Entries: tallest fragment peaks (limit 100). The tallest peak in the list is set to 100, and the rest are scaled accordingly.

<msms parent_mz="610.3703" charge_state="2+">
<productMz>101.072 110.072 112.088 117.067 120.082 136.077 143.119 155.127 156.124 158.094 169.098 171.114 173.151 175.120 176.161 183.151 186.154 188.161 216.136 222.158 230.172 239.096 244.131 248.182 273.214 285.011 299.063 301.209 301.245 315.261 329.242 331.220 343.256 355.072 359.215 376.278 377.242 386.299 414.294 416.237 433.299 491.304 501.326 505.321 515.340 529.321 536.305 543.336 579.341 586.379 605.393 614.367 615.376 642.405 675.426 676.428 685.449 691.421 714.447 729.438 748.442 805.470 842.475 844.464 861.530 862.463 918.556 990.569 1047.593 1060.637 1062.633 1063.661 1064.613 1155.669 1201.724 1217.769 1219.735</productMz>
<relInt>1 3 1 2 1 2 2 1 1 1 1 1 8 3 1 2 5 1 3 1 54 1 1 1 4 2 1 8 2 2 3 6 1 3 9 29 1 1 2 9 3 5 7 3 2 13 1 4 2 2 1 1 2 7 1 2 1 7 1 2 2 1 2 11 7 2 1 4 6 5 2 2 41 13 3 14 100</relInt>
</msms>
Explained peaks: 376.278 (y1 +K(tmt)); 491.304 (y2 +D); 691.421 (y4 +IS); 861.530 (y6 +GI); 359.215 (b1 +(tmt)-E); 416.237 (b2 +G); 529.321 (b3 +I); 642.405 (b4 +I); 729.438 (b5 +S); 844.464 (b6 +D); 331.220 (a1); 501.326 (a3); 1219.735 (p); 230.172 (whole tag)
Shortlist:
#1 (tmt)-EGIISDK(tmt) 0.98
Formula: C48[13C]8H96N10[15N]2O17
Calculated monoisotopic mass: 1218.7225 Da
Error: +2.9 ppm
Explained intensity: 57%
Bond coverage: 6 of 6
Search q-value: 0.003
Protein: Malate synthase (aceB, Q0K9K7)
Position in protein: 345-351
Species: Cupriavidus necator
Neutral mass: 1218.726 Da
Residues whose order the peaks leave open: none

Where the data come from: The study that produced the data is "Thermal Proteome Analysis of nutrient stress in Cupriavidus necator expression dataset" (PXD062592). Taxonomy: Cupriavidus necator H16. Conditions of this sample: strain: H16; material: cells. Protease: trypsin. Tandem mass spectra were obtained on Q Exactive. Fragments with a clear isotope pattern were recalculated as singly charged ions.